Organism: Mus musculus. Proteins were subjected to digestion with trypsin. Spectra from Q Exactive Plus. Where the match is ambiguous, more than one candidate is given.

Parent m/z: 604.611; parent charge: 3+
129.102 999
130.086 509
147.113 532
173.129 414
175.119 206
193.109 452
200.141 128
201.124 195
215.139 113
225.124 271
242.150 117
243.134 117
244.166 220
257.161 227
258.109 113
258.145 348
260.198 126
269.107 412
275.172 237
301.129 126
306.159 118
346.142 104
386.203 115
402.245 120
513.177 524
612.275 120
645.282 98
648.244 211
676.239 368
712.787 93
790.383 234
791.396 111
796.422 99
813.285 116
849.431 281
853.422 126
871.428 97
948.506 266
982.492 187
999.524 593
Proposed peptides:
* HMEDYHPDRQDIQK	99%
Modifications: none
Chemical formula: C76H114N24O26S
Calculated mass: 1810.8057 Da
Bond coverage: 7 of 13
Protein match: Rho guanine nucleotide exchange factor 7 (Arhgef7, Q9ES28)
Position in protein: 402-415
Organism: Mus musculus
Precursor neutral mass: 1810.811 Da
Order not shown by the fragments: H1-M2, E3-D4, P7-D11
Peak identities:
129.102 999 y1-H2O
130.086 509 y1-NH3
147.113 532 y1
173.129 414 ?
175.119 206 ?
193.109 452 ?
200.141 128 ?
201.124 195 ?
215.139 113 ?
225.124 271 ?
242.150 117 ?
243.134 117 ?
244.166 220 ?
257.161 227 y2-H2O
258.109 113 ?
258.145 348 y2-NH3
260.198 126 ?
269.107 412 b2
275.172 237 y2
301.129 126 ?
306.159 118 ?
346.142 104 ?
386.203 115 ?
402.245 120 ?
513.177 524 b4
612.275 120 int(PDRQD)
645.282 98 ?
648.244 211 a5
676.239 368 b5
712.787 93 b11^2+
790.383 234 ?
791.396 111 ?
796.422 99 ?
813.285 116 ?
849.431 281 ?
853.422 126 ?
871.428 97 ?
948.506 266 ?
982.492 187 y8-NH3
999.524 593 y8